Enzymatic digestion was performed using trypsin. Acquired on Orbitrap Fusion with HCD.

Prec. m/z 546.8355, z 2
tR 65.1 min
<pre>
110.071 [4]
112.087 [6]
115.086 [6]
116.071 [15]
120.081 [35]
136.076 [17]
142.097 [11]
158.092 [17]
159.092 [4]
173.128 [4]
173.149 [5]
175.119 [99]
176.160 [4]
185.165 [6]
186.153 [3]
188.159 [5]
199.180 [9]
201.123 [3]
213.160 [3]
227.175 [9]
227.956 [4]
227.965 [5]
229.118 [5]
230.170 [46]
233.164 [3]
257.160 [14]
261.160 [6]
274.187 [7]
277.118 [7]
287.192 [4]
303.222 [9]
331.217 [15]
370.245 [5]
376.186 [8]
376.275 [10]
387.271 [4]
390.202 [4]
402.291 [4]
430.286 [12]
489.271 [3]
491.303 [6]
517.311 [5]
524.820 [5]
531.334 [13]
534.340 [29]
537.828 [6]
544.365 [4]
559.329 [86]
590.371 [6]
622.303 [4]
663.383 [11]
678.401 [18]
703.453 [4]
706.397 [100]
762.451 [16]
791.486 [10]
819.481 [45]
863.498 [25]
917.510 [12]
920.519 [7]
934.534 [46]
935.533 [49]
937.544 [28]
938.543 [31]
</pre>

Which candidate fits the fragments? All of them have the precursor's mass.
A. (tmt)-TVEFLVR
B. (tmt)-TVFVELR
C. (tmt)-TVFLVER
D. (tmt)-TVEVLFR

Option: A; peptide: (tmt)-TVEFLVR. Counting the matched b and y ions gives 11 for A, 5 for B, 5 for C and 7 for D.

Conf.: 99%
Fragment ions:
  175.119 y1
  274.187 y2
  387.271 y3
  534.340 y4
  663.383 y5
  762.451 y6
  331.217 b1
  430.286 b2
  559.329 b3
  706.397 b4
  819.481 b5
  158.092 y1-17
  257.160 y2-17
  370.245 y3-17
  517.311 y4-17
  303.222 a1
  402.291 a2
  531.334 a3
  678.401 a4
  791.486 a5
  537.828 prec-18^2
  185.165 internal LV-28
  201.123 internal VE-28
  213.160 internal LV
  229.118 internal VE
  233.164 internal FL-28
  261.160 internal FL
  277.118 internal EF
  376.186 internal VEF
  390.202 internal EFL
  489.271 internal VEFL
  112.087 Imm-R-17
  120.081 Imm-F
  230.170 tag ion